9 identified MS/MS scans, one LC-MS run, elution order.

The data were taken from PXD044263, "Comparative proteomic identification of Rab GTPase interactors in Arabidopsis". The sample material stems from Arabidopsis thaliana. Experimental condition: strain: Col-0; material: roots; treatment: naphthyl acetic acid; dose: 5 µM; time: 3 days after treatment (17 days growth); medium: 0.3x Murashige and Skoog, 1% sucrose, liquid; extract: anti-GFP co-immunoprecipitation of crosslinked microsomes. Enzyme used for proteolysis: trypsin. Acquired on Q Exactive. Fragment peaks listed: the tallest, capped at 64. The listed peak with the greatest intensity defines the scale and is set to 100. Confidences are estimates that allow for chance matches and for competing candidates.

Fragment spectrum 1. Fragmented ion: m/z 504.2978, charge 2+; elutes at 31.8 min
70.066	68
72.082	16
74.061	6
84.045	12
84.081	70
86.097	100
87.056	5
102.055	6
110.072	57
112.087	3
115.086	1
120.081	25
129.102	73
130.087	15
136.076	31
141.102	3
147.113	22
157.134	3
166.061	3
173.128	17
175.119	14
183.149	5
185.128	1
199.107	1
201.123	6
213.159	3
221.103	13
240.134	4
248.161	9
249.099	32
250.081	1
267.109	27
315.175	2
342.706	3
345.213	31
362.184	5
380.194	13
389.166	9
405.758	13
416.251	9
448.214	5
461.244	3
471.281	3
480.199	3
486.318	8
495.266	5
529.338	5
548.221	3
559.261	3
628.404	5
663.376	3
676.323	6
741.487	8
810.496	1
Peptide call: EHLVLAPTK - 99%
Fragment matches: {"70.066": "P immonium", "72.082": "V immonium", "74.061": "T immonium", "84.045": "E-H2O immonium", "84.081": "K-NH3 immonium", "86.097": "L/I immonium", "102.055": "a1+", "110.072": "H immonium", "129.102": "y1-H2O+", "130.087": "y1-NH3+", "147.113": "y1+", "157.134": "internal LA-CO", "185.128": "internal LA", "199.107": "internal PT", "213.159": "internal LV", "240.134": "b4++", "248.161": "y2+", "249.099": "b2-H2O+", "267.109": "b2+", "345.213": "y3+", "362.184": "b3-H2O+", "380.194": "b3+", "416.251": "y4+", "529.338": "y5+", "628.404": "y6+", "741.487": "y7+"}

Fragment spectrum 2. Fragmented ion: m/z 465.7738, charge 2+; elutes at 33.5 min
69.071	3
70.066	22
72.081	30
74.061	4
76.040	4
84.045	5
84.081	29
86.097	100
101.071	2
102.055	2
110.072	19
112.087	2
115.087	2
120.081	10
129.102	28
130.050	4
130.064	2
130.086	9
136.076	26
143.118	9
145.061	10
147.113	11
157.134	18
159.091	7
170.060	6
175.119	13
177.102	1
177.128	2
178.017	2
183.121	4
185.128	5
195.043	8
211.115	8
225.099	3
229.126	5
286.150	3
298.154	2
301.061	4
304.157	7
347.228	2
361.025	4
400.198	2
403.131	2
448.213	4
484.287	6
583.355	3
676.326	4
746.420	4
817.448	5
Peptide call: IAYVHSLK - 99%
Fragment matches: {"72.081": "V immonium", "84.081": "K-NH3 immonium", "86.097": "L/I immonium", "110.072": "H immonium", "129.102": "y1-H2O+", "130.086": "y1-NH3+", "136.076": "Y immonium", "147.113": "y1+", "157.134": "a2+", "185.128": "b2+", "225.099": "internal HS", "347.228": "y3+", "400.198": "internal YVH", "484.287": "y4+", "583.355": "y5+", "746.420": "y6+", "817.448": "y7+"}

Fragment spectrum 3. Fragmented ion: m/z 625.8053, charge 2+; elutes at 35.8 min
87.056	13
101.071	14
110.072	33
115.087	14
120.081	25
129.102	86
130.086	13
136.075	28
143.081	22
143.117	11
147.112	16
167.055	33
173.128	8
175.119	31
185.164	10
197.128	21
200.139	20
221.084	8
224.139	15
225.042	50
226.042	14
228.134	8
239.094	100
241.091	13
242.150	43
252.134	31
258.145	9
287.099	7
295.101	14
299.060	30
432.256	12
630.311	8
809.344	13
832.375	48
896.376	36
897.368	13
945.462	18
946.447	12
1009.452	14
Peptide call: AAVLSDM(ox)DTVGR - 99%
Fragment matches: {"115.087": "a2+", "143.081": "b2+", "175.119": "y1+", "224.139": "b3-H2O+", "242.150": "b3+", "258.145": "internal TVG", "432.256": "y4+", "809.344": "y7+", "832.375": "y8-CH4SO+", "896.376": "y8+", "945.462": "y9-CH4SO+", "1009.452": "y9+"}

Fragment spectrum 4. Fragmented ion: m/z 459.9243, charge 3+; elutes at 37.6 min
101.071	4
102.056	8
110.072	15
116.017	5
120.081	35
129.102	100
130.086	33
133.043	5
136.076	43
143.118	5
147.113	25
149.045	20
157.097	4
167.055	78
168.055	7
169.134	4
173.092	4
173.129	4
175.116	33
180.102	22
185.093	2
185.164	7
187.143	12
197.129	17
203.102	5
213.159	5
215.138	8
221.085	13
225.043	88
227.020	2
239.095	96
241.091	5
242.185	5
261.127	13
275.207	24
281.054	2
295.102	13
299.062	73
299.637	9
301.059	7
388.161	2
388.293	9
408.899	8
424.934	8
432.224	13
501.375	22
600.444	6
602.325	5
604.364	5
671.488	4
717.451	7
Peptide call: IM(ox)AQC(cam)SAVLLKK - 90%
Fragment matches: {"101.071": "Q immonium", "129.102": "y1-H2O+", "130.086": "y1-NH3+", "133.043": "C(cam) immonium", "147.113": "y1+", "197.129": "b2-CH4SO+", "261.127": "b2+", "275.207": "y2+", "388.293": "y3+", "501.375": "y4+", "600.444": "y5+", "671.488": "y6+"}

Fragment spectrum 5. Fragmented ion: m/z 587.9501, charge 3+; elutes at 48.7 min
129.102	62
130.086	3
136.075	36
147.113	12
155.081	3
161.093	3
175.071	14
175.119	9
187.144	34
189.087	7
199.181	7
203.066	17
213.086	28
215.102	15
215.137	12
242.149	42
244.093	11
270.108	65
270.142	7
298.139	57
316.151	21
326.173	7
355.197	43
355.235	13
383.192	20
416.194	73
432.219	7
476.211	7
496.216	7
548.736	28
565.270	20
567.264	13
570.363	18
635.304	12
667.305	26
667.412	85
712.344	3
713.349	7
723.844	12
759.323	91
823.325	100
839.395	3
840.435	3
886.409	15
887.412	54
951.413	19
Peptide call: DSLLGPDIKPDDSM(ox)SR - 90%
Fragment matches: {"175.071": "a2+", "175.119": "y1+", "203.066": "b2+", "270.108": "internal GPD", "298.139": "b3-H2O+", "316.151": "b3+", "326.173": "internal PDI", "383.192": "internal LGPD", "432.219": "y4-CH4SO+", "476.211": "y8++", "496.216": "y4+", "635.304": "y12-CH4SO++", "667.305": "y12++", "723.844": "y13++", "759.323": "y7-CH4SO+", "823.325": "y7+", "951.413": "y8+"}

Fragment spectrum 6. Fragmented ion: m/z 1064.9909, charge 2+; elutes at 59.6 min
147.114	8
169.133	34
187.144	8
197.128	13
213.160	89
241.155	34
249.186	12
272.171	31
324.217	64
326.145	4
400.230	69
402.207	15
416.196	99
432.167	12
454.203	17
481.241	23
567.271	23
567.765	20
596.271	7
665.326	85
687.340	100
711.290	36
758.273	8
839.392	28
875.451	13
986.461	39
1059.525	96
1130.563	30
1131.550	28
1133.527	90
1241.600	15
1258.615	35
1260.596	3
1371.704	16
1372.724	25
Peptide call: (ac)-M(ox)DPNNQIQAPVENYANPR - 90%
Fragment matches: {"272.171": "y2+", "758.273": "b6+", "1059.525": "y9+", "1130.563": "y10+", "1241.600": "y11-NH3+", "1258.615": "y11+", "1371.704": "y12+"}

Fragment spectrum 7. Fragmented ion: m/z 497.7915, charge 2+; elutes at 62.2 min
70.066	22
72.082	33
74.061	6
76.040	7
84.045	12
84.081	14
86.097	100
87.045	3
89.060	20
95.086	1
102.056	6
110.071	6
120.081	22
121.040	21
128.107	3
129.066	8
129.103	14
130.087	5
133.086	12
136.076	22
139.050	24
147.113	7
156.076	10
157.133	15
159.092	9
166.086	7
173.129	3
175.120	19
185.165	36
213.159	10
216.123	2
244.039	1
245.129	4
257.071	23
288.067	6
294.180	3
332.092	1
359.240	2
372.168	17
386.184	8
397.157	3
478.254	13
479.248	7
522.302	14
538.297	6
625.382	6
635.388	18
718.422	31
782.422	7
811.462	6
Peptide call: LVM(ox)LYALR - 99%
Species: Arabidopsis thaliana
Fragment matches: {"72.082": "V immonium", "86.097": "L/I immonium", "136.076": "Y immonium", "175.120": "y1+", "185.165": "a2+", "213.159": "b2+", "359.240": "y3+", "522.302": "y4+", "635.388": "y5+", "718.422": "y6-CH4SO+", "782.422": "y6+"}

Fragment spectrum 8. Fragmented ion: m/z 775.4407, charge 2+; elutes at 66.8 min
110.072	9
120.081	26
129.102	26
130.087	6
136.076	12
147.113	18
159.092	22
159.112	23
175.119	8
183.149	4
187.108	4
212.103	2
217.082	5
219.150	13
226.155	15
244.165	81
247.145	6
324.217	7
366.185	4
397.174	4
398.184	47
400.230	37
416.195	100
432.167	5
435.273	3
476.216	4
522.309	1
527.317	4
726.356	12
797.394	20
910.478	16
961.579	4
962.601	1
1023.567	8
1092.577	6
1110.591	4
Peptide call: FVNDLHALISPVPK - 99%
Species: Arabidopsis thaliana
Fragment matches: {"110.072": "H immonium", "120.081": "F immonium", "129.102": "y1-H2O+", "130.087": "y1-NH3+", "147.113": "y1+", "219.150": "a2+", "226.155": "y2-H2O+", "244.165": "y2+", "247.145": "b2+", "435.273": "internal LHAL", "476.216": "b4+", "527.317": "y5+", "726.356": "b6+", "797.394": "b7+", "910.478": "b8+", "961.579": "y9+", "1023.567": "b9+", "1092.577": "b10-H2O+", "1110.591": "b10+"}

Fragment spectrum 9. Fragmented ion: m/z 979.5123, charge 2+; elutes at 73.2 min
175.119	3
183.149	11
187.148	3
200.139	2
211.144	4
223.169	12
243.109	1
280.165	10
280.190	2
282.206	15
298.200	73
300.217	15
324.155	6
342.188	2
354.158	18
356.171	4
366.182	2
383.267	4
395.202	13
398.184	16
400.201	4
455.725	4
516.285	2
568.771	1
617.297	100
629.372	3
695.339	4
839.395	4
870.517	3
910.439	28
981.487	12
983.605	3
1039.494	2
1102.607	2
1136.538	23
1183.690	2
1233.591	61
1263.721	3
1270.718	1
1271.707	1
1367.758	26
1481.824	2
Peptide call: FSNQNPSAEIQILNINR - 90%
Fragment matches: {"175.119": "y1+", "516.285": "y4+", "629.372": "y5+", "870.517": "y7+", "983.605": "y8+", "1183.690": "y10+", "1270.718": "y11+", "1367.758": "y12+", "1481.824": "y13+"}